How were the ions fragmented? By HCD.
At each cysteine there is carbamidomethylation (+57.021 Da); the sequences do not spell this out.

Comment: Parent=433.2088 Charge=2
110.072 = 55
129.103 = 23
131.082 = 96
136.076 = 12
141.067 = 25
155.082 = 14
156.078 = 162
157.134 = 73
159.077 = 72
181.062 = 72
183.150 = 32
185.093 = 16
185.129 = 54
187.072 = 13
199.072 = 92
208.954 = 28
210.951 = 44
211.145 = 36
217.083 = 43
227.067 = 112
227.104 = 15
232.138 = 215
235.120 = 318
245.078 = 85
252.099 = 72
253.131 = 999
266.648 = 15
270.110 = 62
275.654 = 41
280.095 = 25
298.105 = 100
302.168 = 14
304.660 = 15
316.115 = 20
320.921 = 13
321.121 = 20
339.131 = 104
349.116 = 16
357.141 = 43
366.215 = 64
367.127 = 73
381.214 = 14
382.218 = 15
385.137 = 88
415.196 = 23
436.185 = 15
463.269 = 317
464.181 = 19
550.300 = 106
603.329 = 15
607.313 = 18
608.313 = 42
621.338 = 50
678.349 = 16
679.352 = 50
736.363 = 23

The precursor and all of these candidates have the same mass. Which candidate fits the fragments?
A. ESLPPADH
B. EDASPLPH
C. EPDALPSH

B, namely EDASPLPH. Matched b and y ion counts: 3 for A, 11 for B and 3 for C.

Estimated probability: 0.99
Ion assignments: 253.131 y2+ | 235.120 y2-H2O+ | 463.269 y4+ | 232.138 y4++ | 156.078 y1+ | 227.067 b2-H2O+ | 550.300 y5+ | 298.105 b3-H2O+ | 131.082 internal AS-CO | 385.137 b4-H2O+ | 245.078 b2+ | 159.077 internal AS | 366.215 y3+ | 110.072 H immonium | 621.338 y6+ | 217.083 a2+ | 275.654 y5++ | 211.145 internal PL | 183.150 internal PL-CO | 141.067 internal AS-H2O | 736.363 y7+ | 316.115 b3+ | 185.093 internal SP | 603.329 y6-H2O+ | 266.648 y5-H2O++ | 302.168 y6-H2O++ | 187.072 internal DA